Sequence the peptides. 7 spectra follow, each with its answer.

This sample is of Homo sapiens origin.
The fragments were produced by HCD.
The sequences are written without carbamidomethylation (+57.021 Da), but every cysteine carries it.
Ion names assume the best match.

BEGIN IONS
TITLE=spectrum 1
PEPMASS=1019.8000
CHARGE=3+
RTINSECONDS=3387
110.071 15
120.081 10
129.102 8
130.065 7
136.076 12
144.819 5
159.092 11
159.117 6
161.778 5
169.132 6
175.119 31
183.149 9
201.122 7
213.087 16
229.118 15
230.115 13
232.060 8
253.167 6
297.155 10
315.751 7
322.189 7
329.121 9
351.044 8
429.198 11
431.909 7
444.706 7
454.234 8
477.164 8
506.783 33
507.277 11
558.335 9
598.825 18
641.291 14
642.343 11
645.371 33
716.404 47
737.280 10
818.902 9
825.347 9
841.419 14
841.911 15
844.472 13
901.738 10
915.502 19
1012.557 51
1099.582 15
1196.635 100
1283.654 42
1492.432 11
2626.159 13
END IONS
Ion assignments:
120.081	imm. F
159.092	imm. W
175.119	y1+
201.122	internal LD-CO
213.087	internal DP
229.118	internal LD
297.155	internal PAQ
506.783	y11++
558.335	y6+
598.825	y13++
641.291	internal PWELD
642.343	y14++
645.371	y7+
716.404	y8+
841.419	y17++
844.472	y9+
915.502	y10+
1012.557	y11+
1099.582	y12+
1196.635	y13+
1283.654	y14+
Ranked matches:
1. (carb)-QCAADFPWELDPDWSPSPAQASGAAALR	0.90
Theoretical neutral mass: 3056.3723 Da

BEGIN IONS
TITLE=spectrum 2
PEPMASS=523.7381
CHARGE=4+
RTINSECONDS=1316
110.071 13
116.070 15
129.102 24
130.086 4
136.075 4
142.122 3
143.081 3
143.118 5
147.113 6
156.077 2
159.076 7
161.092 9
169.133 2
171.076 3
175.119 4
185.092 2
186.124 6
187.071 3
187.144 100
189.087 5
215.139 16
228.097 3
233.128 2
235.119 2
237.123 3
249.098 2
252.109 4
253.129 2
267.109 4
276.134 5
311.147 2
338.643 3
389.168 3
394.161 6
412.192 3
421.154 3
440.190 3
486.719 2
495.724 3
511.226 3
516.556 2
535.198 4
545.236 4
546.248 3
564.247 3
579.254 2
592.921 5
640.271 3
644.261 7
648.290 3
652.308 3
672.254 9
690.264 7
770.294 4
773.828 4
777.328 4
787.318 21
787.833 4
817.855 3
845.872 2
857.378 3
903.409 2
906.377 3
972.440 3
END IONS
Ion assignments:
110.071	imm. H
116.070	y1+
136.075	imm. Y
159.076	internal EG-CO
161.092	internal TS-CO
171.076	internal TS-H2O
186.124	internal GK
187.071	internal EG
187.144	a2+
189.087	internal TS
215.139	b2+
235.119	y2-H2O+
249.098	internal EH-H2O
252.109	internal NH
253.129	y2+
267.109	internal EH
394.161	y6++
421.154	internal PYC
486.719	y8++
535.198	internal PYCN
592.921	y16+++
672.254	internal PYCNH
690.264	y5+
770.294	y6-NH3+
787.318	y6+
972.440	y8+
Ranked matches:
1. TLTSGGHAEHEGKPYCNHP	0.90
Theoretical neutral mass: 2090.9228 Da

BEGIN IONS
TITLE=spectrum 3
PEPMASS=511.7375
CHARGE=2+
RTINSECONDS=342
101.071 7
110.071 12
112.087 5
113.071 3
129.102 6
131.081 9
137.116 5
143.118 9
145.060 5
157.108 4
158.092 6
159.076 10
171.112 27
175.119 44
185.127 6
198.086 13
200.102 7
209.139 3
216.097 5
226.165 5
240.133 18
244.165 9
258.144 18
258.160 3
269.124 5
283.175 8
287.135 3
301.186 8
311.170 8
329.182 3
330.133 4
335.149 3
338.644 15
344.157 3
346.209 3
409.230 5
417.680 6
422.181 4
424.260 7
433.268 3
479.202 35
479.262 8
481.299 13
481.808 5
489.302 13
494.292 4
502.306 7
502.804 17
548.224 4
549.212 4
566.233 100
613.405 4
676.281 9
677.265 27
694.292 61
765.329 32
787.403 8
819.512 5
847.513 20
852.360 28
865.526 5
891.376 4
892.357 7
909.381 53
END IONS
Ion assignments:
101.071	imm. Q
112.087	imm. R-NH3
131.081	internal SA-CO
143.118	a2+
145.060	internal GS
157.108	y1-H2O+
158.092	y1-NH3+
159.076	internal SA
171.112	b2+
175.119	y1+
198.086	internal QS-H2O
200.102	internal AQ
216.097	internal QS
240.133	b3-H2O+
258.144	b3+
269.124	internal SAQ-H2O
287.135	internal SAQ
301.186	a4+
311.170	b4-H2O+
329.182	b4+
335.149	y2+
338.644	y6-H2O++
344.157	internal GSAQ
417.680	y8-H2O++
422.181	y3+
479.202	y4+
548.224	y5-H2O+
549.212	y5-NH3+
566.233	y5+
676.281	y6-H2O+
677.265	y6-NH3+
694.292	y6+
765.329	y7+
852.360	y8+
891.376	y9-H2O+
892.357	y9-NH3+
909.381	y9+
Ranked matches:
1. LGSAQSGSCR	0.99
Theoretical neutral mass: 1021.4611 Da

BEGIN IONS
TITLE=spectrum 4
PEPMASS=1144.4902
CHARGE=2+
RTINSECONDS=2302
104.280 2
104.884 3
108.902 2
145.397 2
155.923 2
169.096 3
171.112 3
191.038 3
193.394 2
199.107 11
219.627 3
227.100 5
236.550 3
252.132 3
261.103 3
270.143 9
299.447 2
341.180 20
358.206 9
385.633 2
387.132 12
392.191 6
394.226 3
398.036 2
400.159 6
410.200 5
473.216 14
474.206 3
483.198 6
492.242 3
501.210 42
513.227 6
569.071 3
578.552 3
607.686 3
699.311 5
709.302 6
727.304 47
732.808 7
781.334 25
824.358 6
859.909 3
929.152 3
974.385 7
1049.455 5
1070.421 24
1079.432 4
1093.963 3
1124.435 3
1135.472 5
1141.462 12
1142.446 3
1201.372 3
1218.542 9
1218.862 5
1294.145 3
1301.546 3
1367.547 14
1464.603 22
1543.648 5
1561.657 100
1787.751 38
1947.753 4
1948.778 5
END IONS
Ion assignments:
169.096	internal PA
171.112	a2+
199.107	b2+
227.100	internal PE
252.132	b3-H2O+
270.143	b3+
341.180	b4+
387.132	internal CPE
473.216	a5+
483.198	b5-H2O+
492.242	internal PPPEA
501.210	b5+
513.227	y4+
699.311	a7+
709.302	b7-H2O+
727.304	b7+
732.808	y13++
781.334	y14++
824.358	b8+
974.385	y17++
1070.421	y9+
1093.963	y20++
1135.472	precursor-H2O++
1141.462	y10+
1218.542	b12+
1367.547	y12+
1464.603	y13+
1543.648	y14-H2O+
1561.657	y14+
1787.751	y16+
Ranked matches:
1. TPAACPEPPPEAPTEDDHDEL	0.99
Theoretical neutral mass: 2286.9587 Da

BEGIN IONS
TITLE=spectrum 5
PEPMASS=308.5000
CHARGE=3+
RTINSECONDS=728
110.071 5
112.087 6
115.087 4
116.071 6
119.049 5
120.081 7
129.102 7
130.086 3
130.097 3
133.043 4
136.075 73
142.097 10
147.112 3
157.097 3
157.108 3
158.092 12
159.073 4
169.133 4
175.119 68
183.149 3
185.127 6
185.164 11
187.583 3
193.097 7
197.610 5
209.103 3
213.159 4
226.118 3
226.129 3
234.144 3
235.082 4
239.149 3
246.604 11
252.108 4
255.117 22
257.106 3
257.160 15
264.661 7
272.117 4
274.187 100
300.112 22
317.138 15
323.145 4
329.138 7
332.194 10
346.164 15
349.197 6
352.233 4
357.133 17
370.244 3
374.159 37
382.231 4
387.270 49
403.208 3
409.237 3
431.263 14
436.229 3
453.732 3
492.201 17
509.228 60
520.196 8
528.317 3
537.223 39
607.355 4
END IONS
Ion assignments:
112.087	imm. R-NH3
133.043	a1+
136.075	imm. Y
157.108	y1-H2O+
158.092	y1-NH3+
159.073	b2++
175.119	y1+
185.164	internal LV-CO
187.583	b3++
213.159	internal LV
257.160	y2-NH3+
274.187	y2+
300.112	b2-NH3+
317.138	b2+
346.164	a3+
357.133	b3-NH3+
370.244	y3-NH3+
374.159	b3+
382.231	y6++
387.270	y3+
509.228	a4+
520.196	b4-NH3+
537.223	b4+
607.355	y5+
Ranked matches:
1. CRGYLVR	0.99
Theoretical neutral mass: 922.4807 Da

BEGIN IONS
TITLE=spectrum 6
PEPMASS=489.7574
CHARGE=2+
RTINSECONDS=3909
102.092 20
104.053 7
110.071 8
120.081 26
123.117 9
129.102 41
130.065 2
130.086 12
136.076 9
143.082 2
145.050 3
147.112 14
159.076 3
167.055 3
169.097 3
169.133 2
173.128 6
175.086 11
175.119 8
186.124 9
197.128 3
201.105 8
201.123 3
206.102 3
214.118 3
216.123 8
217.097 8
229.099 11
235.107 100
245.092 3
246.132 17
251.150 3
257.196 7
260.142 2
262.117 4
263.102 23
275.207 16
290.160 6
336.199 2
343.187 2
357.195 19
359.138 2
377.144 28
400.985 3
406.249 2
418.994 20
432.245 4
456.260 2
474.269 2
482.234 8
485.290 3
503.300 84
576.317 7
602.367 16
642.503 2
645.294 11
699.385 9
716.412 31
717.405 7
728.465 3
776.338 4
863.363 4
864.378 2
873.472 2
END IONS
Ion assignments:
104.053	imm. M
120.081	imm. F
129.102	y1-H2O+
130.086	y1-NH3+
147.112	y1+
169.133	internal VP-CO
186.124	internal NV-CO
197.128	internal VP
201.105	internal PM-CO
214.118	internal NV
229.099	internal PM
235.107	a2+
245.092	b2-H2O+
257.196	y2-H2O+
260.142	internal MK
262.117	internal FN
263.102	b2+
275.207	y2+
357.195	internal PMK
359.138	b3-H2O+
377.144	b3+
406.249	y3+
432.245	y7++
456.260	internal VPMK
485.290	y4-H2O+
503.300	y4+
602.367	y5+
699.385	y6-NH3+
716.412	y6+
Ranked matches:
1. DFNVPMKK	0.99
Theoretical neutral mass: 977.5004 Da

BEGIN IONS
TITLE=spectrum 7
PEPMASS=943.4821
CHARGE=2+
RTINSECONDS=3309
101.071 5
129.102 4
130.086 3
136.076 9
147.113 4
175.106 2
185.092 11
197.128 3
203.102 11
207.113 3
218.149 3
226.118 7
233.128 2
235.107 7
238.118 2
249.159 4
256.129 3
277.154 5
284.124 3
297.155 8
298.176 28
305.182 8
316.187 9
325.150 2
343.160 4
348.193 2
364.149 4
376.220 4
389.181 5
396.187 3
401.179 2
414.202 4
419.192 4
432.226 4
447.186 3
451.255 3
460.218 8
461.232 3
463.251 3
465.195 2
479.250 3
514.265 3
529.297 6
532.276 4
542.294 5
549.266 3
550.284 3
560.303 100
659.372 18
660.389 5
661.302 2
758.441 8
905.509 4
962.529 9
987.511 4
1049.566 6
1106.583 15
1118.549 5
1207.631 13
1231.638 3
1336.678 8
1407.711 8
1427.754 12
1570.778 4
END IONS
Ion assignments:
129.102	y1-H2O+
130.086	y1-NH3+
136.076	imm. Y
147.113	y1+
175.106	a2+
185.092	b2-H2O+
197.128	internal VP
203.102	b2+
207.113	internal YA-CO
218.149	y2+
235.107	internal YA
238.118	internal PSA-H2O
249.159	internal IY-CO
256.129	internal PSA
277.154	internal IY
298.176	b3-H2O+
305.182	y3+
316.187	b3+
343.160	internal PSAS
348.193	internal IYA
364.149	internal YAE
376.220	y4+
451.255	a4+
463.251	y5+
465.195	internal YAET
479.250	b4+
532.276	b5-H2O+
542.294	y6-H2O+
550.284	b5+
560.303	y6+
659.372	y7+
758.441	y8+
905.509	y9+
962.529	y10+
1049.566	y11+
1106.583	y12+
1207.631	y13+
1336.678	y14+
1407.711	y15+
1570.778	y16+
Ranked matches:
1. TTIYAETGSGFVVPSASAK	0.99
Theoretical neutral mass: 1884.9469 Da
Another precursor seems to contribute: YPQAPVIMGNTSVGPEVK [z=2] - b3+ 389.181, b4+ 460.218, y5+ 529.297, y10+ 987.511, y11+ 1118.549, y12+ 1231.638, y14+ 1427.754